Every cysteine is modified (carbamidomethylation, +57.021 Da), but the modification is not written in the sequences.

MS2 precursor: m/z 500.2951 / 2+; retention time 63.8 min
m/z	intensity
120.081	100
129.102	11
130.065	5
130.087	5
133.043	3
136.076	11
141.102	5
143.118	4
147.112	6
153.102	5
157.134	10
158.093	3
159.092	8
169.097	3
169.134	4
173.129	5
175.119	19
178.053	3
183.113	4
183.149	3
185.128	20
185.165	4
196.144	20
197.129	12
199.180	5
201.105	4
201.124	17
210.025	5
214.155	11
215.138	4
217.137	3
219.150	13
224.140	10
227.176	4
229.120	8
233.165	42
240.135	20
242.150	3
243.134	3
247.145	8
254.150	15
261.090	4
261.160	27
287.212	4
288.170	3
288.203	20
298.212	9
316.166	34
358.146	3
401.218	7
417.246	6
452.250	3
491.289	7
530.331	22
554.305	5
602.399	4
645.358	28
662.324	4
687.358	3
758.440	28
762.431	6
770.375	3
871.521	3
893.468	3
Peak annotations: [(158.093, "y1-NH3"), (175.119, "y1"), (214.155, "a2"), (224.140, "b2-H2O"), (242.150, "b2"), (288.203, "y2"), (417.246, "y3"), (452.250, "b4-H2O"), (491.289, "parent-H2O++"), (530.331, "y4"), (645.358, "y5"), (758.440, "y6"), (871.521, "y7")]
Proposed peptides:
  QLLDLELR (confidence 99%)
Formula: C44H78N12O14
Calculated monoisotopic mass: 998.5760 Da
Precursor error: -0.4 ppm
Share of listed intensity explained: 24%
Cleavages seen: 7 of 7
Protein's organism: Homo sapiens
Measured neutral mass: 998.576 Da
Order not fixed by the main ion series: none

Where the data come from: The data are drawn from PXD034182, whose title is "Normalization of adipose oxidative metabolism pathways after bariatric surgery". Origin (species): Homo sapiens. Enzymatic digestion was performed using trypsin. Precursors were fragmented using HCD; instrument: Q Exactive HF.